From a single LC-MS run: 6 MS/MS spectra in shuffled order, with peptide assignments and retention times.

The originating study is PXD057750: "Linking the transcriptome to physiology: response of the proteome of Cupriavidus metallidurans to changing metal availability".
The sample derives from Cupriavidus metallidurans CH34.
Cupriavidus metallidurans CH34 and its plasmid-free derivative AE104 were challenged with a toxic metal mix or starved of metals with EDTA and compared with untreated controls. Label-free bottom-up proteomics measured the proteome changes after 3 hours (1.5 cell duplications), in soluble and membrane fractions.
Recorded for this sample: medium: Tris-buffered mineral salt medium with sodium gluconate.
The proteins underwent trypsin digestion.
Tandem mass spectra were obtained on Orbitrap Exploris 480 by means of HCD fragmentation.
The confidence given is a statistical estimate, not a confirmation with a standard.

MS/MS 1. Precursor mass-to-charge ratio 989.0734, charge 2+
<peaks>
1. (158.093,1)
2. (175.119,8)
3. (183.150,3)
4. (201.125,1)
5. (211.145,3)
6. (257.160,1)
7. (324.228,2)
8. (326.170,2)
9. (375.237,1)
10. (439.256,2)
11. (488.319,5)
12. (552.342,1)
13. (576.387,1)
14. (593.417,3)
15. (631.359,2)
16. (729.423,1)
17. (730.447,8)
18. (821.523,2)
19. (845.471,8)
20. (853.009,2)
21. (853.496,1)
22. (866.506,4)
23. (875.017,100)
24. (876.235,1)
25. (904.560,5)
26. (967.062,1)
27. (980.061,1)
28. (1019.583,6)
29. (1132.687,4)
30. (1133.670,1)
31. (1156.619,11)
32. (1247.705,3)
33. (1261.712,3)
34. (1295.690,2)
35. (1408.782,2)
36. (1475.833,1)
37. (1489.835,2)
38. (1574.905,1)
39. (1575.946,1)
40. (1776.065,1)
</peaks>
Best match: IDPILLRPVDDLELTVR (99%)
Labelled peaks:
158.09: y_1-NH3
175.12: y_1
183.15: internal-PI-CO
201.13: a_2
211.15: internal-PI
257.16: y_2-NH3
324.23: internal-PIL
326.17: b_3
375.24: y_3
439.26: b_4
488.32: y_4
552.34: b_5
593.42: internal-PILLR
730.45: y_6
821.52: b_7
845.47: y_7
866.51: y_15-NH3 2+
875.02: y_15 2+
980.06: p-H2O 2+
1132.69: b_10
1156.62: y_10
1247.71: b_11
1295.69: y_11-NH3
1408.78: y_12-NH3
1489.84: b_13
RT (min): 137.9

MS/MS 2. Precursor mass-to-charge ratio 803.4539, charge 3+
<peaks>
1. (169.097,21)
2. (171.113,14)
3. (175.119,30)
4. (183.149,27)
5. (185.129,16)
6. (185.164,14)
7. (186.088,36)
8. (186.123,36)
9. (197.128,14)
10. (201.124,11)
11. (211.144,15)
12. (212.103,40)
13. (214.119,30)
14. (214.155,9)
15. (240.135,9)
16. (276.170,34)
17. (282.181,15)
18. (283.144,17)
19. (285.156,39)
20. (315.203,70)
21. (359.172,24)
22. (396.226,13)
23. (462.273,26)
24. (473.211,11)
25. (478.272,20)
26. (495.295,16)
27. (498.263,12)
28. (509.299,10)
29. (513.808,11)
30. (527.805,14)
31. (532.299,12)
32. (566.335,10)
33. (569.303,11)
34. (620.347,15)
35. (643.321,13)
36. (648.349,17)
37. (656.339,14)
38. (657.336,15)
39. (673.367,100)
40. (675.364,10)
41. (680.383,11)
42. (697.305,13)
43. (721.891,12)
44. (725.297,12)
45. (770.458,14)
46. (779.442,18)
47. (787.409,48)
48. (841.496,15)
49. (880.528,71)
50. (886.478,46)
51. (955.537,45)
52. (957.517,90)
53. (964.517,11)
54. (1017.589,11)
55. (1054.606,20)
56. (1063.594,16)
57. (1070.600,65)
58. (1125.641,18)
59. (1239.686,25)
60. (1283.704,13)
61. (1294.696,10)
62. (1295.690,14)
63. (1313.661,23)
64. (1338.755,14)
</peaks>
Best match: FKPIANVANVANVIAVNPNFPAK (99%)
Labelled peaks:
169.10: internal-PA
171.11: internal-VA
183.15: internal-PI-CO
185.13: internal-IA
186.09: internal-AN
186.12: internal-NV-CO
201.12: y_2-NH3
211.14: internal-PI
212.10: internal-NP
214.12: internal-NV
276.17: b_2
282.18: internal-PIA
285.16: internal-ANV
315.20: y_3
359.17: internal-PNF
396.23: internal-PIAN
462.27: y_4
473.21: internal-NPNF
478.27: b_9 2+
495.30: internal-PIANV
527.81: b_10 2+
620.35: b_12 2+
656.34: y_6-NH3
673.37: y_6
770.46: b_7
787.41: y_7
841.50: b_8
886.48: y_8
955.54: b_9
957.52: y_9
1054.61: b_10
1070.60: y_10
1125.64: b_11
1239.69: b_12
1283.70: y_12
1338.76: b_13
RT (min): 121.3

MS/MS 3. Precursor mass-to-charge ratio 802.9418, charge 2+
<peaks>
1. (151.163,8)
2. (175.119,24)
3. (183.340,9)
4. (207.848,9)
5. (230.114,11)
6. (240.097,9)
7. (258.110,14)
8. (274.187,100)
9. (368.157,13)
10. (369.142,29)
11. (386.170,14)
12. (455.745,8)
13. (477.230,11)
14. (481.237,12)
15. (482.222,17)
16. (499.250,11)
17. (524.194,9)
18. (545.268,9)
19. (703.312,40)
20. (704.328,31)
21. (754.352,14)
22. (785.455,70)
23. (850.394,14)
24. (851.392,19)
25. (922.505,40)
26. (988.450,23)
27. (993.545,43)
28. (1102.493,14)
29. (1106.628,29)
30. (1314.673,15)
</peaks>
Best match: QEQLLAHPSVIDVR (99%)
Labelled peaks:
175.12: y_1
230.11: a_2
240.10: b_2-H2O
258.11: b_2
274.19: y_2
368.16: b_3-H2O
369.14: b_3-NH3
386.17: b_3
481.24: b_4-H2O
482.22: b_4-NH3
499.25: b_4
785.46: y_7
922.51: y_8
993.55: y_9
1106.63: y_10
1314.67: b_12-NH3
RT (min): 95.6

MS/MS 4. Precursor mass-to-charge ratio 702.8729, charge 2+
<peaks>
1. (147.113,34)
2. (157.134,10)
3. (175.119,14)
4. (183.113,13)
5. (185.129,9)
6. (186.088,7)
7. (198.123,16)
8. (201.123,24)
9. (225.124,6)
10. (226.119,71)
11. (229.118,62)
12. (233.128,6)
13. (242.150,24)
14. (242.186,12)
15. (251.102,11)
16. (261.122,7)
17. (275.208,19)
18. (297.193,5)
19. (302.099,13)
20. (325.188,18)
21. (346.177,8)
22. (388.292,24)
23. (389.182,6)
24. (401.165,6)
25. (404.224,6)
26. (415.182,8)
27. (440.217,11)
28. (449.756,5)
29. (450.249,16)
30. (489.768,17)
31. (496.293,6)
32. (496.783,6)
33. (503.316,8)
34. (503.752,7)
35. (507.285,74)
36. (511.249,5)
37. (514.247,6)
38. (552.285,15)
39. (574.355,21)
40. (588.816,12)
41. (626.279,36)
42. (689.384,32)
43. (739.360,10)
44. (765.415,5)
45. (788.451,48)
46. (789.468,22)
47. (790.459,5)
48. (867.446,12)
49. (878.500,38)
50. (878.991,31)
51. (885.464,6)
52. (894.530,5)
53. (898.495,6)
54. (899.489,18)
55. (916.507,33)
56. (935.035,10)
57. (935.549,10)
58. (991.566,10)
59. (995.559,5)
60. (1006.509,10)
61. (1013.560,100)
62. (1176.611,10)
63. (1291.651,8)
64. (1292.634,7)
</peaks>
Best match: LDYPQVDADLKK (99%)
Labelled peaks:
147.11: y_1
198.12: internal-PQ-CO
201.12: a_2
226.12: internal-PQ
229.12: b_2
233.13: internal-YP-CO
242.19: internal-LK
261.12: internal-YP
275.21: y_2
302.10: internal-DAD
325.19: internal-PQV
388.29: y_3
389.18: internal-YPQ
401.17: internal-VDAD
415.18: internal-DADL
440.22: internal-PQVD
449.76: y_8-H2O 2+
450.25: y_8-NH3 2+
503.32: y_4
507.29: y_9 2+
511.25: internal-PQVDA
574.36: y_5
588.82: y_10 2+
626.28: internal-PQVDAD
689.38: y_6
788.45: y_7
898.50: y_8-H2O
899.49: y_8-NH3
916.51: y_8
995.56: y_9-H2O
1013.56: y_9
1291.65: y_11
RT (min): 75.6

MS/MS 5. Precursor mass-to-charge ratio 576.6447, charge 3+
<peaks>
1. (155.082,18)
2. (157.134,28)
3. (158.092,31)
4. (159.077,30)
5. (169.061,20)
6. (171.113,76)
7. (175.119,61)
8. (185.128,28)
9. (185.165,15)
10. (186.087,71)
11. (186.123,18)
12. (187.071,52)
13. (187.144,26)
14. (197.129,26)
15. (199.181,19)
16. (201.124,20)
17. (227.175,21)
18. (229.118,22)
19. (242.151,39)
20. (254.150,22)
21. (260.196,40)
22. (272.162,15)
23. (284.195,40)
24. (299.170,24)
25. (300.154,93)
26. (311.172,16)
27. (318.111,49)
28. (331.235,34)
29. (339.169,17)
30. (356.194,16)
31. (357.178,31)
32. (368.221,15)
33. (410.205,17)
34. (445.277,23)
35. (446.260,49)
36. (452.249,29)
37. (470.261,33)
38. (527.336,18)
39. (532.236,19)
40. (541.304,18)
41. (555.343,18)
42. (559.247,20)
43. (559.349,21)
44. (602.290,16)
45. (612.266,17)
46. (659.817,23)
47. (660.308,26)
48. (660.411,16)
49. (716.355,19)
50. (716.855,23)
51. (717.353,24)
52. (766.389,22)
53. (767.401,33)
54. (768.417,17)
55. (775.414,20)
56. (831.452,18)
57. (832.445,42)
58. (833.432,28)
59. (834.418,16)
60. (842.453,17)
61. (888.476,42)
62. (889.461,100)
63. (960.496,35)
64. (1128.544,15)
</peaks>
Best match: ADILGLANAGGDTIN[+0.9840]AIK (98%)
Labelled peaks:
159.08: a_2
169.06: b_2-H2O
186.09: internal-AGG
187.07: b_2
242.15: internal-GLA
260.20: y_2
272.16: a_3
284.20: internal-ILG
299.17: internal-LAN
300.15: b_3
331.24: y_3
356.19: internal-GLAN
446.26: y_4
452.25: b_5-H2O
470.26: b_5
559.35: y_5
768.42: b_8
775.41: y_7
832.45: y_8
889.46: y_9
960.50: y_10
1128.54: y_12-NH3
RT (min): 112.1

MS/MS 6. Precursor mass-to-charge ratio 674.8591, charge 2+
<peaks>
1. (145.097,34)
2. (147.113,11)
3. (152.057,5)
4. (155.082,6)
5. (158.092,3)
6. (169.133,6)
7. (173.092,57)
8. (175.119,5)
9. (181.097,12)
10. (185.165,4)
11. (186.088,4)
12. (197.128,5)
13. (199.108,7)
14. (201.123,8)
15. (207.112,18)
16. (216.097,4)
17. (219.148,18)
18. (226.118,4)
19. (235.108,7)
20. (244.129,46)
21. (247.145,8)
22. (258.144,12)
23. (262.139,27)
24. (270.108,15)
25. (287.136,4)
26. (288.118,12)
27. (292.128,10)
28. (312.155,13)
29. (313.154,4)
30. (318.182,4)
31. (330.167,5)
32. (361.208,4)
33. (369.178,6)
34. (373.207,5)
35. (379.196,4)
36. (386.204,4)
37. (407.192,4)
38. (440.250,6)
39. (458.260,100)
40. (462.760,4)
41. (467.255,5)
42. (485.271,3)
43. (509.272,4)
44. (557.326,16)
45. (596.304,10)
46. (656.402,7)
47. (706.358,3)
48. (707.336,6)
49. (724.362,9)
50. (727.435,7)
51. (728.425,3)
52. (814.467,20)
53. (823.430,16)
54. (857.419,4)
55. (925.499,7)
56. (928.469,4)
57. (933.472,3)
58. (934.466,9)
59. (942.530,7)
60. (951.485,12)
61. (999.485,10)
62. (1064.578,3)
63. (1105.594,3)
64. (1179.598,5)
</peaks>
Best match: TAAYQSAVVPVDK (99%)
Labelled peaks:
145.10: a_2
147.11: y_1
155.08: b_2-H2O
169.13: internal-VP-CO
173.09: b_2
197.13: internal-VP
207.11: internal-AY-CO
216.10: internal-QS
226.12: b_3-H2O
235.11: internal-AY
244.13: b_3
258.14: internal-SAV
262.14: y_2
287.14: internal-QSA
292.13: internal-YQ
312.16: internal-PVD
361.21: y_3
379.20: a_4
386.20: internal-QSAV
407.19: b_4
440.25: y_4-H2O
458.26: y_4
462.76: y_9-H2O 2+
557.33: y_5
656.40: y_6
727.44: y_7
814.47: y_8
925.50: y_9-NH3
942.53: y_9
1105.59: y_10
RT (min): 49.0